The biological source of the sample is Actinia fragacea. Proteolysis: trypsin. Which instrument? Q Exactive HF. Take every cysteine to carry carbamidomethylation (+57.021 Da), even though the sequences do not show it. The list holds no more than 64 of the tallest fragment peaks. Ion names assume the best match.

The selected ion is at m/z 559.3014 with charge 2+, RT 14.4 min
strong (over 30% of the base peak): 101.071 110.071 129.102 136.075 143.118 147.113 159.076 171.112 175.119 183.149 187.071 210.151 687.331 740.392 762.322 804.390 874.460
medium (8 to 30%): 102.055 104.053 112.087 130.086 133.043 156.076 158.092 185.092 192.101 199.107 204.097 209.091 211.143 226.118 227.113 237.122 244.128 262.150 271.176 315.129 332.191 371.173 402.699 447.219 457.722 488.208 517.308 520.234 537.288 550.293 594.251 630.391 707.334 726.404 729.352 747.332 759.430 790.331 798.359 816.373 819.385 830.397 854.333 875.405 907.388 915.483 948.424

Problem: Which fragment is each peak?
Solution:
ion	m/z
imm Q	101.071
y1	175.119
y7	874.460
b2-NH3	227.113
imm E	102.055
y1-NH3	158.092
b7	830.397
y6	759.430
p-H2O++	550.293
b6	729.352
y2-NH3	271.176
b4	488.208
y4	517.308
y5	630.391
imm R-NH3	112.087

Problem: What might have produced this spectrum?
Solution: SRDEIQTIR
How sure: 0.99
Alternative assignments: none

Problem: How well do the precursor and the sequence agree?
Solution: m/z (calc) = 559.3016; error = -0.4 ppm.

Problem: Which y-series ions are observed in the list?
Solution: y1, y4, y5, y6 and y7.